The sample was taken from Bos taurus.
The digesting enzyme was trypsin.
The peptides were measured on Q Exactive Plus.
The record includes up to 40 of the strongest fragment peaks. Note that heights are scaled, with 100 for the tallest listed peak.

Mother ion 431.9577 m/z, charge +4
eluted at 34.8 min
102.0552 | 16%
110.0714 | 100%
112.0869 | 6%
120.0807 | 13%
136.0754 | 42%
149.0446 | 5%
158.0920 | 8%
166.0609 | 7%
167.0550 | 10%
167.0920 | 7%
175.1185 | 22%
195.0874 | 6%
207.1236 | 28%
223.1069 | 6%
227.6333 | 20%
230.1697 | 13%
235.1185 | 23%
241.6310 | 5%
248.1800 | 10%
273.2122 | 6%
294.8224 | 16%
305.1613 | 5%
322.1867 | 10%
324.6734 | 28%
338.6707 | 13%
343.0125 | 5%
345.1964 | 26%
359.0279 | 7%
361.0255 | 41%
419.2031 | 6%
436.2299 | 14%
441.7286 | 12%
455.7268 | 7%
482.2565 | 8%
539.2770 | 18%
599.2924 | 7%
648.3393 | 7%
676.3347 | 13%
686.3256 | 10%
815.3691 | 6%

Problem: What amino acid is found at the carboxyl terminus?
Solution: R, that is, arginine.

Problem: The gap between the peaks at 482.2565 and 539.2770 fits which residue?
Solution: Here the gap is 57.0205, a match for glycine (G) with its residue mass of 57.0215.

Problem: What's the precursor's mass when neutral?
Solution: 1723.802 Da, where the mass equals 4 times (m/z − 1.00728).

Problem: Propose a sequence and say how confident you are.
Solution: [TMT6plex]-DHGHPHESYNFR (confidence 99%)

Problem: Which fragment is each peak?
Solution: 175.1185 y1, 322.1867 y2, 436.2299 y3, 599.2924 y4, 686.3256 y5, 815.3691 y6, 345.1964 b1, 482.2565 b2, 241.6310 b2^2, 539.2770 b3, 676.3347 b4, 338.6707 b4^2, 455.7268 b6^2, 158.0920 y1-NH3, 305.1613 y2-NH3, 419.2031 y3-NH3, 648.3393 a4, 167.0920 int(HG-CO), 195.0874 int(HG), 207.1236 int(HP-CO), 235.1185 int(HP), 102.0552 immonium E, 110.0714 immonium H, 112.0869 immonium R-NH3, 120.0807 immonium F, 136.0754 immonium Y, 230.1697 whole tag